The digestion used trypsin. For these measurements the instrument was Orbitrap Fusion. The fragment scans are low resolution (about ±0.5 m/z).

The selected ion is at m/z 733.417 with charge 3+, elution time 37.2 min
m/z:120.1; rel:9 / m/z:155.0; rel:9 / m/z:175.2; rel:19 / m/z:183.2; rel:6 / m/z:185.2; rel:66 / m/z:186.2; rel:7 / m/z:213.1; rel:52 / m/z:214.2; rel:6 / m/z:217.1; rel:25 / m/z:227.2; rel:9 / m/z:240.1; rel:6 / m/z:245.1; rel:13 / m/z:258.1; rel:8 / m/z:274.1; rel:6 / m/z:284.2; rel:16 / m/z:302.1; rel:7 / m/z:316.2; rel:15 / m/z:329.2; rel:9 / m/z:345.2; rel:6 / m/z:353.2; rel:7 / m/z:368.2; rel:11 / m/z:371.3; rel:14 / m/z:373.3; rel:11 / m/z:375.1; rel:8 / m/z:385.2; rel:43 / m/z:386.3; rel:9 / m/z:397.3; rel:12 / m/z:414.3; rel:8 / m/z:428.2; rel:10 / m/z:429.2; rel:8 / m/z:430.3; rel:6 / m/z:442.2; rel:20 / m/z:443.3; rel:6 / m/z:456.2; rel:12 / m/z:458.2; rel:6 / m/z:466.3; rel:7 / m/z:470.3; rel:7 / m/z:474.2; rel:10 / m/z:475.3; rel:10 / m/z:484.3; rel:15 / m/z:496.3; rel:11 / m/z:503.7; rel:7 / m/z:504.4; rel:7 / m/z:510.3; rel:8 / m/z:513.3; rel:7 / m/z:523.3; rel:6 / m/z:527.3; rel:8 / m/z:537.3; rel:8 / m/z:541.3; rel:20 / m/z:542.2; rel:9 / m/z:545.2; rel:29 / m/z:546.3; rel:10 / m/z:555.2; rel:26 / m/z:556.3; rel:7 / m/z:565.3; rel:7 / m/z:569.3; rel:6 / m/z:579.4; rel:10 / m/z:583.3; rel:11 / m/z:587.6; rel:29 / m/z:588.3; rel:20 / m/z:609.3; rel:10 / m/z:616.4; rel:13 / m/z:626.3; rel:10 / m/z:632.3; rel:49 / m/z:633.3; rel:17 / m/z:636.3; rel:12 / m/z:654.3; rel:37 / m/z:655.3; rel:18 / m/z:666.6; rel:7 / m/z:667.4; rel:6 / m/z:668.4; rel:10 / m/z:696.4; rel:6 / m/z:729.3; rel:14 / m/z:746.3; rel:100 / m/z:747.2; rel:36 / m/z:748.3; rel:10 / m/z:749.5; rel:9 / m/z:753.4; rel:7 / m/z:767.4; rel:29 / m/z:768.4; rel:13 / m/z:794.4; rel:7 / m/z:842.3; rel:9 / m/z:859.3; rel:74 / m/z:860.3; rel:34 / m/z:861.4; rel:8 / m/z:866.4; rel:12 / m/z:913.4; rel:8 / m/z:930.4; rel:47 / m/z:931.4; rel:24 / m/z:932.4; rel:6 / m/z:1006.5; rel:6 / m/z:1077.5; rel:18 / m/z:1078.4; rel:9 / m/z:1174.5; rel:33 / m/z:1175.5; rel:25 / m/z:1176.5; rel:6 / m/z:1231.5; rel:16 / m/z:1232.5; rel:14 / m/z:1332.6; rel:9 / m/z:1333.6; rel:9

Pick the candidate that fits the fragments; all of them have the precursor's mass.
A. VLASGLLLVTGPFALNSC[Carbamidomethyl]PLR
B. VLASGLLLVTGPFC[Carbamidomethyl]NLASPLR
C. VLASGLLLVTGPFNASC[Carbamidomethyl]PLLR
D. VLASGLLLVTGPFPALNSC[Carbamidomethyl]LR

Answer: A, VLASGLLLVTGPFALNSC[Carbamidomethyl]PLR. b and y ions matched in the spectrum: 25 for A, 19 for B, 18 for C and 17 for D.

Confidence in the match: confident, 99%
Labelled peaks: y1 (175.2), y3 (385.2), y4 (545.2), y5 (632.3), y6 (746.3), y7 (859.3), y8 (930.4), y9 (1077.5), y10 (1174.5), y10 2+ (587.6), y11 (1231.5), y11 2+ (616.4), y12 (1332.6), b2 (213.1), b3 (284.2), b4 (371.3), b5 (428.2), b6 (541.3), b7 (654.3), b8 (767.4), b9 (866.4), b10 2+ (484.3), y6-NH3 (729.3), y7-NH3 (842.3), y8-NH3 (913.4), b4-H2O (353.2), b6-H2O (523.3), b7-H2O (636.3), b11-H2O (1006.5), a2 (185.2), imm. F (120.1), y3 isotope (386.3), b6 isotope (542.2), y4 isotope (546.3), y5 isotope (633.3), b7 isotope (655.3), y6 isotope (747.2), b8 isotope (768.4), y7 isotope (860.3), y8 isotope (931.4), y9 isotope (1078.4), y10 isotope (1175.5), y11 isotope (1232.5), y12 isotope (1333.6)